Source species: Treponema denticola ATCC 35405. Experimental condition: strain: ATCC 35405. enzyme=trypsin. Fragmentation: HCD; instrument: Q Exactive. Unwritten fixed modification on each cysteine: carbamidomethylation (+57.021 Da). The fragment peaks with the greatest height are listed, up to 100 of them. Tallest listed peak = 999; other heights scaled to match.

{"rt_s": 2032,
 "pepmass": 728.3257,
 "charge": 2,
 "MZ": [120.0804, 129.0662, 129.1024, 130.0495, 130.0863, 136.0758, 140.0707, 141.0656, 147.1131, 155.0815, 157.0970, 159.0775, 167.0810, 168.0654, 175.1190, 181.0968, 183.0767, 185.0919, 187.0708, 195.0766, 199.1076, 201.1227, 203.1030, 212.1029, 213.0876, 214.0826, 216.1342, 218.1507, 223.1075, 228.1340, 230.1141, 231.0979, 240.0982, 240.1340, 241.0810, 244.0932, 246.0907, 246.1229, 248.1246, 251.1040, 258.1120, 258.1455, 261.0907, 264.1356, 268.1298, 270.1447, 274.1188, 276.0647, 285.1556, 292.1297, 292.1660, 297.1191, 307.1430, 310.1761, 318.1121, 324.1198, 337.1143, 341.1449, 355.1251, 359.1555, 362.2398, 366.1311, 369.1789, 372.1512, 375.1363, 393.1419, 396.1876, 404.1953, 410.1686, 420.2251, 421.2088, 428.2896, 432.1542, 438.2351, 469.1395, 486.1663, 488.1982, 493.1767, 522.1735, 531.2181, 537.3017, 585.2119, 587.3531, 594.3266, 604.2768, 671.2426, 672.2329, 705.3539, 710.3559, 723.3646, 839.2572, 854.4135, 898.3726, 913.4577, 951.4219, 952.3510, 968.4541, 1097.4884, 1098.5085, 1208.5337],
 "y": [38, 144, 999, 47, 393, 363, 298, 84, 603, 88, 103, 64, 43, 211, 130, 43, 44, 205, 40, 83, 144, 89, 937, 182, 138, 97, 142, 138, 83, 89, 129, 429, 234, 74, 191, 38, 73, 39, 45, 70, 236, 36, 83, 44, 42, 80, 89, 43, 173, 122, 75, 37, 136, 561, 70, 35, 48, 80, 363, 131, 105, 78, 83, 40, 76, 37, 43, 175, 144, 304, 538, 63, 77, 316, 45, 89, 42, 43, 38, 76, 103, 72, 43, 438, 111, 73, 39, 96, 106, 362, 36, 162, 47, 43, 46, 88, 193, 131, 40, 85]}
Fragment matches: y1+ +K at 147.1131, y2+ +Y at 310.1761, y3+ +Q at 438.2351, y4+ +V at 537.3017, y5+ +G at 594.3266, y6+ +E at 723.3646, y7+ +M at 854.4135, y8+ +N at 968.4541, y9+ +E at 1097.4884, b2+ +TE at 231.0979, b3+ +Q at 359.1555, b4+ +E at 488.1982, y1-H2O+ at 129.1024, y1-NH3+ at 130.0863, y2-H2O+ at 292.1660, y3-H2O+ at 420.2251, y3-NH3+ at 421.2088, y6-H2O+ at 705.3539, y8-NH3+ at 951.4219, y10-NH3+ at 1208.5337, y10-H2O++ at 604.2768, b2-H2O+ at 213.0876, b3-H2O+ at 341.1449, b5-NH3+ at 585.2119, a2+ at 203.1030, GV internal at 157.0970, EG-CO internal at 159.0775, EG internal at 187.0708, VQ internal at 228.1340, EN internal at 244.0932, NM internal at 246.0907, ME internal at 261.0907, QY-CO internal at 264.1356, GVQ internal at 285.1556, QY internal at 292.1297, MEG internal at 318.1121, QEN internal at 372.1512, ENM internal at 375.1363, NMEG internal at 432.1542, imm. Y at 136.0758
Proposed peptide: TEQENMEGVQYK (confidence 99%)
Mods: none | Molecular formula: C60H94N16O24S | Share of listed intensity explained: 60% | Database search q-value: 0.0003 | Species: Treponema denticola | Residues the ladder does not order: T1-E2